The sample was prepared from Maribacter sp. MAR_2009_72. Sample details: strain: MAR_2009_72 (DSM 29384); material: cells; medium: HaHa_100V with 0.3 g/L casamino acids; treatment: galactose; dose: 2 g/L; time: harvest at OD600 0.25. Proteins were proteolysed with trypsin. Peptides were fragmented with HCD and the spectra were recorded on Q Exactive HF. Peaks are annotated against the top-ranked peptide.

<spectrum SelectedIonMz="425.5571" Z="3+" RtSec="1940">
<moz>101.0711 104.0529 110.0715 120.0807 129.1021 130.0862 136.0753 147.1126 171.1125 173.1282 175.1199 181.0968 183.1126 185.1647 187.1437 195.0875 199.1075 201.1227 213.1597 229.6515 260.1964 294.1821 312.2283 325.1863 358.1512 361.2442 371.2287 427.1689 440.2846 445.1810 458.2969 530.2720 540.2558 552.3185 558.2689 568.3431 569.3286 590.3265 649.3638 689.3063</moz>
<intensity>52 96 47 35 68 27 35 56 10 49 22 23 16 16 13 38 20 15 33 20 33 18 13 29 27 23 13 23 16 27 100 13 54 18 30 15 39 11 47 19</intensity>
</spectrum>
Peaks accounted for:
147.1126,y1 +K
260.1964,y2 +I
361.2442,y3 +T
458.2969,y4 +P
229.6515,y4²⁺
195.0875,b2 +GH
358.1512,b3 +Y
445.1810,b4 +S
558.2689,b5 +L
689.3063,b6 +M
129.1021,y1-H2O
130.0862,y1-NH3
440.2846,y4-H2O
568.3431,y5-H2O
569.3286,y5-NH3
427.1689,b4-H2O
540.2558,b5-H2O
530.2720,a5
171.1125,int(PT-CO)
173.1282,int(SL-CO)
181.0968,int(PT-H2O)
183.1126,int(SL-H2O)
199.1075,int(PT)
201.1227,int(SL)
101.0711,Q immonium
104.0529,M immonium
110.0715,H immonium
136.0753,Y immonium
Best hit: GHYSLMQPTIK (prob. 99%)
PTMs: none; Elemental formula: C57H91N15O16S; Mass error: +0.5 ppm; Bond coverage: 9 of 10; Stretches of unproven order: G1-H2